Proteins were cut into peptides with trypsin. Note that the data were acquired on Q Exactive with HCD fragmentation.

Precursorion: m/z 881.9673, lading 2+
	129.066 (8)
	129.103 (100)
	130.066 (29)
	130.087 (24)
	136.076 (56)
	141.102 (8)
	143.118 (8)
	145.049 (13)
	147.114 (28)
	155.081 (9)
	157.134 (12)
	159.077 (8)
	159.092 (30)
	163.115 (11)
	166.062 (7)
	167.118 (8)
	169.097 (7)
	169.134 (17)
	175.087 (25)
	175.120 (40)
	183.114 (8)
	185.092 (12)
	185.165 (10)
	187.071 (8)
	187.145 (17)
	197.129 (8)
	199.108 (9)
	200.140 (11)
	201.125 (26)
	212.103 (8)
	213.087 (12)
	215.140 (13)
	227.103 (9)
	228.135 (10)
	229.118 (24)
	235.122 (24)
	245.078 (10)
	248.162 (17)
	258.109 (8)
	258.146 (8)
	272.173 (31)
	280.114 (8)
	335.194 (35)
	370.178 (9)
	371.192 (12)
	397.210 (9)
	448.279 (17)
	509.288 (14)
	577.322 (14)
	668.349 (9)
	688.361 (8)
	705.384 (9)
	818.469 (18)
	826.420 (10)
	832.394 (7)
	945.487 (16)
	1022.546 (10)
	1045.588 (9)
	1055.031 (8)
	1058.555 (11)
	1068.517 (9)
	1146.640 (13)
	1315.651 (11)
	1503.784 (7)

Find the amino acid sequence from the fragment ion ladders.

A neutral mass of 1761.920 Da follows from the precursor at m/z 881.9673 with charge 2+.

In the y series, reading runs from the C-terminus and begins at water plus a proton (19.018):
y1 147.114: +128.096 = K
y2 248.162: +101.048 = T
y3 335.194: +87.032 = S
y4 448.279: +113.085 = L/I
y5 577.322: +129.043 = E
y6 705.384: +128.062 = Q
y7 818.469: +113.085 = L/I
y9 1045.588: +227.119 = a gap consistent with A + R, or L/I + N, or Q + V
y10 1146.640: +101.052 = T
y ion 1503.784: +357.144 = residues left unassigned
Spacing between the final y ion and MH+: 259.14 = a gap consistent with K + M

b ions in order from the N-terminus, measured from a proton (1.007):
b ion 832.394: +831.387 = residues left unassigned
b ion 945.487: +113.093 = L/I
b ion 1058.555: +113.068 = L/I
b ion 1315.651: +257.096 = a gap consistent with C(+57.02) + P, or E + Q

Across the two ladders, b 832.394 to the complement of y 1045.588: 114.05 = N

Sequence with mass gaps: {259.14}{357.144}TNLLQELSTK. I and L are not distinguished.

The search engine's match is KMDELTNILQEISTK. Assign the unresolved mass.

The gap of 259.14 is KM, calculated 259.135.
The gap of 357.144 is DEL, calculated 357.154.
Total: 1761.918 Da calculated, 1761.920 Da from the precursor.

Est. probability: 99%
Fragment annotation: 129.103 y1-H2O, 130.087 y1-NH3, 147.114 y1, 248.162 y2, 335.194 y3, 371.192 int(LQE), 448.279 y4, 577.322 y5, 688.361 y6-NH3, 705.384 y6, 818.469 y7, 832.394 b7, 945.487 b8, 1045.588 y9, 1058.555 b9, 1146.640 y10, 1315.651 b11, 1503.784 y13